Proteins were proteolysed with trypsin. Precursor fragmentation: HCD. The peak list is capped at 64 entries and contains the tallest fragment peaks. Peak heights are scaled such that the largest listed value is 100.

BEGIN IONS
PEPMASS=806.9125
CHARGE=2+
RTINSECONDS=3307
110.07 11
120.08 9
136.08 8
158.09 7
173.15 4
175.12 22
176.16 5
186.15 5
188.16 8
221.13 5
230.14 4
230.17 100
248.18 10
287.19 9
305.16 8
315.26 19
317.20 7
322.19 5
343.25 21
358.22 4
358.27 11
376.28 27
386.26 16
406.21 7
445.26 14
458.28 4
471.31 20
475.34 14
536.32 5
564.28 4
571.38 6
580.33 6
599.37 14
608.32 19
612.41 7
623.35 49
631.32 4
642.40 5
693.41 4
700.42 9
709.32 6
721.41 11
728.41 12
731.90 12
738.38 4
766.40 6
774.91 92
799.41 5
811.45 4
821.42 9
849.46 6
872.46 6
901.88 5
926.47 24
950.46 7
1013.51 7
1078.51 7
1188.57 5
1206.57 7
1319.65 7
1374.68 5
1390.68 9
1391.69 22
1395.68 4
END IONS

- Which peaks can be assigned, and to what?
  175.12 = y1 +R; 322.19 = y2 +F; 536.32 = y4 +LT; 623.35 = y5 +S; 738.38 = y6 +D; 343.25 = b1 +[TMT6plex]-L; 471.31 = b2 +Q; 599.37 = b3 +Q; 728.41 = b4 +E; 158.09 = y1-NH3; 305.16 = y2-NH3; 406.21 = y3-NH3; 950.46 = y8-CH4SO; 1206.57 = y10-CH4SO; 811.45 = b5-CH4SO; 926.47 = b6-CH4SO; 1013.51 = b7-CH4SO; 315.26 = a1; 571.38 = a3; 700.42 = a4; 774.91 = precursor-CH4SO++; 120.08 = immonium F; 230.17 = tag ion

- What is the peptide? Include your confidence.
  [TMT6plex]-LQQEM[Oxidation]DSLTFR
ID confidence: 99%

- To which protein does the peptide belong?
  Protein phosphatase 1 regulatory subunit 21 (PPP1R21, Q6ZMI0, Homo sapiens), residues 55 to 65 (other genes whose proteins hold it: 1).

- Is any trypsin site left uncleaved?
  There are none.